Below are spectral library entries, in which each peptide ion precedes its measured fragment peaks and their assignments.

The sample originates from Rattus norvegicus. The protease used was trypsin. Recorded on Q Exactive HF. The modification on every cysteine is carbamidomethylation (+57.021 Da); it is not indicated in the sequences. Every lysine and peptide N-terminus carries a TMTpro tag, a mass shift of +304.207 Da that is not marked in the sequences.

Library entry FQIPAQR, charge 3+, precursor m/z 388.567
116.071(2)
120.081(10) (immonium F)
141.102(5) (internal PA-CO)
158.092(3) (y1-NH3+)
169.097(4) (internal PA)
175.119(18) (y1+)
197.128(2)
200.103(3) (internal AQ)
212.647(4)
226.119(2)
230.170(2)
236.137(11) (y4++)
262.151(4)
268.140(3)
269.125(3)
286.151(6) (y2-NH3+)
297.156(5) (internal PAQ)
303.178(5) (y2+)
305.214(15) (intact tag)
340.162(2)
348.256(4)
357.188(3) (y3-NH3+)
374.214(19) (y3+)
375.235(7)
424.288(13) (a1+)
436.255(5)
437.214(2)
452.283(61) (b1+)
454.241(10) (y4-NH3+)
469.309(33)
471.267(100) (y4+)
488.319(3)
550.298(3)
552.346(15) (a2+)
580.341(62) (b2+)
584.351(4) (y5+)
661.330(2)
665.431(2) (a3+)
678.356(2)
693.426(2) (b3+)
Probability correct: 0.99